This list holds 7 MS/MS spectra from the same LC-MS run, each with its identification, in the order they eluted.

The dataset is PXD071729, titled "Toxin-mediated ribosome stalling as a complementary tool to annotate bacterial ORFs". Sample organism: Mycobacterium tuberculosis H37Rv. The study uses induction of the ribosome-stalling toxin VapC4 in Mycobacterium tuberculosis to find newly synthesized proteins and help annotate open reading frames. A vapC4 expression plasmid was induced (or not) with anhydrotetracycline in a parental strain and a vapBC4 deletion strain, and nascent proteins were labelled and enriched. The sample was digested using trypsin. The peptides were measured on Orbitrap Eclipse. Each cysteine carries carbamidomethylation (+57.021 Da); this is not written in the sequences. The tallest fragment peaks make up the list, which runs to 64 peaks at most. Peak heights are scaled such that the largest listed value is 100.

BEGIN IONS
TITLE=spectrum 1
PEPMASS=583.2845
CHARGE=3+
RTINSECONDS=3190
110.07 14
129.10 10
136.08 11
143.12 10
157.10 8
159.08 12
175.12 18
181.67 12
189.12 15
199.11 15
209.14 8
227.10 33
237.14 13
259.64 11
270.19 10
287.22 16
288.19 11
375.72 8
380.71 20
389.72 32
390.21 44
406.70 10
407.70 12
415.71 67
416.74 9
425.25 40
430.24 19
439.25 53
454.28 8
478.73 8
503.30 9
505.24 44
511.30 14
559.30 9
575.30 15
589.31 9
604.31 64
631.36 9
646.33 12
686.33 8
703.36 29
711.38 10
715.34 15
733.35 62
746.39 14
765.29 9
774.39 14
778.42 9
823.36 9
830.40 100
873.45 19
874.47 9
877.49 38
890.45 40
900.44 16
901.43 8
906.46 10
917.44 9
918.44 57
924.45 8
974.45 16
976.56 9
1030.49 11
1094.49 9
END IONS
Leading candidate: RLW[Trp->Kynurenin]ENAGSPEVDTNR
Match confidence: probable, 85%
Other candidates: anything else (unlikely, 15%)
Molecular formula: C72H114N24O27; Mass error: +1.8 ppm; Order not fixed by the main ion series: R1-L2, W3-E4, T13-N14
Explained peaks:
y1 175.12
y3 390.21
y4 505.24
y5 604.31
y6 733.35
y7 830.40
y7^2 415.71
y8 917.44
y9 974.45
b2 270.19
b4 589.31
b5 703.36
b6 774.39
b8 918.44
y6-H2O 715.34
y7-H2O^2 406.70
y9-H2O^2 478.73
b5-NH3 686.33
b7-NH3^2 407.70
b8-H2O 900.44
b8-NH3 901.43
a6 746.39
a8 890.45
PE-CO internal 199.11
PE internal 227.10

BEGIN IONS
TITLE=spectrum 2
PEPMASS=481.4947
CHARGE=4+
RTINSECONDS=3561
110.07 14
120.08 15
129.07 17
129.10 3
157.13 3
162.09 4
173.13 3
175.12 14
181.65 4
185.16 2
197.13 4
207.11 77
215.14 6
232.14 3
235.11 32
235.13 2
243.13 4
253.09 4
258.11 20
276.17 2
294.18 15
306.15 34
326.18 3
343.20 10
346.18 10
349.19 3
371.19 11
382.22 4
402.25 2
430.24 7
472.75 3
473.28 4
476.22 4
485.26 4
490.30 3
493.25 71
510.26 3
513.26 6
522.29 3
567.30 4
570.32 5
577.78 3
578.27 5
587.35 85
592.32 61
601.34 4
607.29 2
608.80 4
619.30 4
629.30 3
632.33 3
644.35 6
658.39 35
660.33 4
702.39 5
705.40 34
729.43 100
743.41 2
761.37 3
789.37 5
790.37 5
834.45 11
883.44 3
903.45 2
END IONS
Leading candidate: RPGAMFELHDTVHSPAR selected as M+2
Match confidence: confident, 99%
Other candidates: -
Molecular formula: C83H129N27O24S; Order not fixed by the main ion series: R1-A4, H9-D10, T11-V12, P15-A16
Explained peaks:
y1 175.12
y3 343.20
y4 430.24
y5 567.30
y9^2 510.26
b4 382.22
b5 513.26
b6 660.33
b7 789.37
b10^2 577.78
y3-NH3 326.18
y4-NH3^2 207.11
y13-H2O^2 761.37
b11-H2O^2 619.30
a5 485.26
immonium H 110.07
immonium F 120.08
b10^2 13C 578.27
b7 13C 790.37

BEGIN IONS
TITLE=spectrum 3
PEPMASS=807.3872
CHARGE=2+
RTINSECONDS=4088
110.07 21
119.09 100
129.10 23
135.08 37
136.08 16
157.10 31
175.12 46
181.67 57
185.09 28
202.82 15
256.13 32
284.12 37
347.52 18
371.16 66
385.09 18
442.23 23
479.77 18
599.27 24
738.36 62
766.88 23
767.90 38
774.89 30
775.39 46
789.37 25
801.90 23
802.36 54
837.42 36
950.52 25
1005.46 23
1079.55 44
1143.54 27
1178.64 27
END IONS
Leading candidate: SPADVELVHEVM[Oxidation]DR selected as M+1
Match confidence: confident, 98%
Other candidates: -
Molecular formula: C67H109N19O25S; Order not fixed by the main ion series: S1-P2, L7-V8, H9-D13
Explained peaks:
y1 175.12
y6 802.36
y9 1143.54
b2 185.09
b3 256.13
b4 371.16
b6 599.27
y6-CH4SO 738.36
y7-CH4SO 837.42
y9-CH4SO 1079.55
a2 157.10
precursor-CH4SO^2 774.89
PAD internal 284.12
immonium H 110.07
precursor-CH4SO^2 13C 775.39

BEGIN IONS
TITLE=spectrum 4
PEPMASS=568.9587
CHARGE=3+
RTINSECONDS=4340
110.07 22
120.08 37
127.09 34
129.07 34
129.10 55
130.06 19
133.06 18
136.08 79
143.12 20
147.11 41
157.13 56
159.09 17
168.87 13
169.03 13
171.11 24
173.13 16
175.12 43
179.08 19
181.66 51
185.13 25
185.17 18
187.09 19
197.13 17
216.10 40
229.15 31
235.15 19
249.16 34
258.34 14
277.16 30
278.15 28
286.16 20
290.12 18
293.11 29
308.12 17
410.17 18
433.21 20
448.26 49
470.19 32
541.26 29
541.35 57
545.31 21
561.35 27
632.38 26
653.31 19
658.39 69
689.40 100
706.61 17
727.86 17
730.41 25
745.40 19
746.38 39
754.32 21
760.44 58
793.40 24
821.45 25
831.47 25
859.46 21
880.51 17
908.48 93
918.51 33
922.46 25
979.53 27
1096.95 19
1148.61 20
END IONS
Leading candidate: TNFGHTQSAAGALGLMK selected as M+1
Match confidence: confident, 99%
Other candidates: -
Molecular formula: C73H118N22O23S; Order not fixed by the main ion series: T1-N2, F3-Q7, G14-L15
Explained peaks:
y1 147.11
y2 278.15
y4 448.26
y5 561.35
y6 632.38
y7 689.40
y8 760.44
y9 831.47
y10 918.51
b2 216.10
y1-H2O 129.10
y16-NH3^2 793.40
immonium H 110.07
immonium F 120.08

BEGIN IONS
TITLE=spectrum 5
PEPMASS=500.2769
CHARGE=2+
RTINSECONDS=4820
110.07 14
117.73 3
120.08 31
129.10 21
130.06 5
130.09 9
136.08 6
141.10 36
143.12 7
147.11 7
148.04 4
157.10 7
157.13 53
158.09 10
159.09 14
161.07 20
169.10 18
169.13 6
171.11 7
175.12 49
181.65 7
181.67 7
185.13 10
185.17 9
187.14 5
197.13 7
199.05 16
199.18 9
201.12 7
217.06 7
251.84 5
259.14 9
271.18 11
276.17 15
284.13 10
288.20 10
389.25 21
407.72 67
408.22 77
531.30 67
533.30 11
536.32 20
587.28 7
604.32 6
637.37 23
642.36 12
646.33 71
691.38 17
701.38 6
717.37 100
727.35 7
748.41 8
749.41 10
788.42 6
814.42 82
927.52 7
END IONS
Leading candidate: ALPADGWLR selected as M+1
Match confidence: confident, 99%
Other candidates: -
Molecular formula: C46H71N13O12; Order not fixed by the main ion series: G6-W7
Explained peaks:
y1 175.12
y2 288.20
y4 531.30
y5 646.33
y6 717.37
y7 814.42
y7^2 407.72
y8 927.52
b2 185.13
y1-NH3 158.09
y2-NH3 271.18
a2 157.13
PA-CO internal 141.10
PA internal 169.10
PAD internal 284.13
immonium W 159.09
y7^2 13C 408.22

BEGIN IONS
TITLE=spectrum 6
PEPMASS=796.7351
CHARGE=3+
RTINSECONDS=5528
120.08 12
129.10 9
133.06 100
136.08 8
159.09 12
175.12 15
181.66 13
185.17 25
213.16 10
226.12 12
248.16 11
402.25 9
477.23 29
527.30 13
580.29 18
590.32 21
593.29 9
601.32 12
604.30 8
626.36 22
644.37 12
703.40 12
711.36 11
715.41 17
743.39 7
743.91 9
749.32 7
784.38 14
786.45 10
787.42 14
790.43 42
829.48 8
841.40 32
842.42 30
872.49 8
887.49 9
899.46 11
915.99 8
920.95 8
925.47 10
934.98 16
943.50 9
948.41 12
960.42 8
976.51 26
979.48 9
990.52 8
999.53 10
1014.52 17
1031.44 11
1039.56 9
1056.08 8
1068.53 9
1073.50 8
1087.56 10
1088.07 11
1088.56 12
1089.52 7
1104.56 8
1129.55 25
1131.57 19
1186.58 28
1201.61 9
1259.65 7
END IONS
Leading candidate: RAGIEVTDTADGPQWSLLGGDTK selected as M+1
Match confidence: confident, 99%
Other candidates: -
Molecular formula: C102H163N29O37; Order not fixed by the main ion series: R1-E5, T7-T9, G19-D21, T22-K23
Explained peaks:
y2 248.16
y5 477.23
y6 590.32
y7 703.40
y8 790.43
y9 976.51
y10 1104.56
y11 1201.61
y11^2 601.32
b5 527.30
b6 626.36
b9 943.50
b10 1014.52
b11 1129.55
b12 1186.58
b17^2 899.46
y1-H2O 129.10
y10-NH3 1087.56
b9-H2O 925.47
immonium W 159.09
y10-NH3 13C 1088.56

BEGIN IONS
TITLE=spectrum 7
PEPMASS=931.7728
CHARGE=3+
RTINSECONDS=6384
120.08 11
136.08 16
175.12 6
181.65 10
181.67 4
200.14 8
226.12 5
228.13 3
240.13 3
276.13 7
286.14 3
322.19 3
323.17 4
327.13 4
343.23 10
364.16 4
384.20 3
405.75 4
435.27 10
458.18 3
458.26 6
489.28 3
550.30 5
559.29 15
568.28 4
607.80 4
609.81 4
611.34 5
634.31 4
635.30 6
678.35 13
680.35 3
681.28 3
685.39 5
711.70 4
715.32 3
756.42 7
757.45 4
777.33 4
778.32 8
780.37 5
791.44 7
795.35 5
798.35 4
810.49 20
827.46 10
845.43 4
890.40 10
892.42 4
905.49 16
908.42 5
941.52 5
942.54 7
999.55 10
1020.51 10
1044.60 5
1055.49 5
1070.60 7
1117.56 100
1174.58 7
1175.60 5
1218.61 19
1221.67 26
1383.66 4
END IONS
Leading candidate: QKDEMYIFQGGNYTPDNIQDLFR selected as M+1
Match confidence: confident, 99%
Other candidates: -
Molecular formula: C124H182N32O40S; Order not fixed by the main ion series: Q1-Y6, Q9-Y13
Explained peaks:
y1 175.12
y2 322.19
y3 435.27
y4 550.30
y5 678.35
y6 791.44
y7 905.49
y8 1020.51
y9 1117.56
y9^2 559.29
y10 1218.61
y10^2 609.81
b6 795.35
b7 908.42
b8 1055.49
b2-NH3 240.13
b2-H2O^2 120.08
b6-H2O 777.33
b6-NH3 778.32
b7-H2O 890.40
NI-CO internal 200.14
NI internal 228.13
FQ internal 276.13
PDN internal 327.13
immonium Y 136.08